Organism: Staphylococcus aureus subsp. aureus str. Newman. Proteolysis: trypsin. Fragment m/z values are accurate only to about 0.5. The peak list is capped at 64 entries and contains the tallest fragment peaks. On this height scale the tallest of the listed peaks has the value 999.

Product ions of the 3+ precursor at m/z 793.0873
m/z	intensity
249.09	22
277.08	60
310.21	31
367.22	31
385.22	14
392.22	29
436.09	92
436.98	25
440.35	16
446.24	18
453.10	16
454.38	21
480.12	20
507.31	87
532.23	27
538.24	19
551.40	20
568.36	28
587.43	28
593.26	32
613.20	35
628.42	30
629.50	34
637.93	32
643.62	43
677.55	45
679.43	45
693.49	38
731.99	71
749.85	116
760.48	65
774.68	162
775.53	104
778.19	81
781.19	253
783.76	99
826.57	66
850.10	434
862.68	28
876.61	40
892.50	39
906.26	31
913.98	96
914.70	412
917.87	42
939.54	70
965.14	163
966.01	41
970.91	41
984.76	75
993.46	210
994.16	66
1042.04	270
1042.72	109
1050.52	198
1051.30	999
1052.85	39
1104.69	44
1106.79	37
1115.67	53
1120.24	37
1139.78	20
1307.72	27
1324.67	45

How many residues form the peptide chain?
It has 22 residues.

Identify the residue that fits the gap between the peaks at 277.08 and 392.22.
A residue mass of 115.03, that of aspartate (D), matches the observed gap of 115.14.

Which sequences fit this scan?
FEDGTEVTPALLVESGVVK[Label:13C(6)15N(2)]NEK[Label:13C(6)15N(2)] (near certain, 99%)

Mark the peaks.
ion	m/z
a2	249.09
b2	277.08
b3	392.22
y14(2+)	749.85
b7	778.19
y16(2+)	850.10
y17(2+)	914.70
y18(2+)	965.14
y19(2+)	993.46
y20-H2O(2+)	1042.04
y20(2+)	1051.30
y10	1104.69
y21(2+)	1115.67

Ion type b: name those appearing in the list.
b2, b3 and b7.

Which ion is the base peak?
Peak at m/z 1051.30, assigned y20(2+): the last 20 residues (DGTEVTPALLVESGVVKNEK), charge 2+.

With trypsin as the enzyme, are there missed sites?
No site was missed.